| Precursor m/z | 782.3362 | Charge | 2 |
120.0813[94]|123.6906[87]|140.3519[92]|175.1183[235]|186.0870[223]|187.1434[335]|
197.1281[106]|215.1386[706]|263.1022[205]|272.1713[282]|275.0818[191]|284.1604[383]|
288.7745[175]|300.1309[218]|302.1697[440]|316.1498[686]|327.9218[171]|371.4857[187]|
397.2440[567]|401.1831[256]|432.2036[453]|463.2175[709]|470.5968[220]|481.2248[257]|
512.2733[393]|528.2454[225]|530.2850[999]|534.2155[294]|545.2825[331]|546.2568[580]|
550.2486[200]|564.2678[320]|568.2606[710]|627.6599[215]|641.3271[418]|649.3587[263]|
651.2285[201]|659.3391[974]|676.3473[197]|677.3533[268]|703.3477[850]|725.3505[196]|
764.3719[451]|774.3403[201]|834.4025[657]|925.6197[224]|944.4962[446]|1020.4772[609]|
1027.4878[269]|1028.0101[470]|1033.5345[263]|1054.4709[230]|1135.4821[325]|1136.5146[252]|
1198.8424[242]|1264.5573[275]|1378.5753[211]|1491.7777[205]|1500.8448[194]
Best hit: NANEDWMSALC[+57.0215]PR [near certain, 99%]
Mods: carbamidomethylation on C11
Backbone bonds with an ion: 10 of 12
Precursor neutral mass: 1562.658 Da
Residues whose order the peaks leave open: N1-A2, S8-A9
Ion assignments: 175.1183 [y(1)], 272.1713 [y(2)], 432.2036 [y(3)], 545.2825 [y(4)], 703.3477 [y(6)], 834.4025 [y(7)], 1020.4772 [y(8)], 1135.4821 [y(9)], 568.2606 [y(9) 2+], 1264.5573 [y(10)], 1378.5753 [y(11)], 186.0870 [b(2)], 300.1309 [b(3)]

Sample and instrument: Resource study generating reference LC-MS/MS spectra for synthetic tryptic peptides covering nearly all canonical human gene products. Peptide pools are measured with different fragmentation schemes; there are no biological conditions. Conditions of this sample: run type: standard. MS2 fragmentation method: HCD. Source: synthetic peptides.